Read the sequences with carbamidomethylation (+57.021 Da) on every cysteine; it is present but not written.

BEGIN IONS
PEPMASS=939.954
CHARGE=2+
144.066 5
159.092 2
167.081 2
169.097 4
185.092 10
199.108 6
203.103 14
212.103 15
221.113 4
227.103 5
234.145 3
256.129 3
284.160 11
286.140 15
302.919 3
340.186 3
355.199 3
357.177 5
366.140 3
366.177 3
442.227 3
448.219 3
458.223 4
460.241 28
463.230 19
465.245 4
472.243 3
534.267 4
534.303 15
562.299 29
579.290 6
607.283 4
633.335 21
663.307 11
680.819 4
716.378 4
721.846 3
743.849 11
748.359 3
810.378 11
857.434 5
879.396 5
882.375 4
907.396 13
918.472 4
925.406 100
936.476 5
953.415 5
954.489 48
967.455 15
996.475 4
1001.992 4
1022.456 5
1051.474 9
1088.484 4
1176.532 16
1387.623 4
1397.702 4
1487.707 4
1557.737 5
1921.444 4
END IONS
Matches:
* KFGNSEFDPPGPNVATTT (prob. 0.90)
Modified residues: none | Calculated mass: 1877.8796 Da | Matched intensity: 56% | Backbone bonds with an ion: 10 of 17 | Protein match: Eukaryotic translation initiation factor 3 subunit G (Eif3g, Q9Z1D1) | Position in protein: 104-121 | Residues the ladder does not order: K1-S5, P10-G11, P12-N13
Marked peaks: 203.10: y(2)-H2O | 212.10: internal PN | 221.11: y(2) | 366.18: internal PGPN | 463.23: internal PPGPN | 465.25: internal PGPNV | 534.27: b(5) | 562.30: internal PPGPNV | 663.31: b(6) | 743.85: b(14)²⁺ | 810.38: b(7) | 857.43: y(9) | 907.40: b(8)-H2O | 925.41: b(8) | 936.48: y(10)-H2O | 954.49: y(10) | 1022.46: b(9) | 1176.53: b(11) | 1387.62: b(13) | 1557.74: b(15)

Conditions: The study identifies MHC class II peptides from Francisella tularensis presented by mouse bone marrow-derived dendritic cells infected with the LVS strain or its dsbA deletion mutant, with lipopolysaccharide-stimulated uninfected cells as controls. It also compares the proteomes of in vitro cultured LVS and LVS dsbA mutant bacteria by label-free quantitation. No protease was used to prepare these peptides. Run on Q Exactive.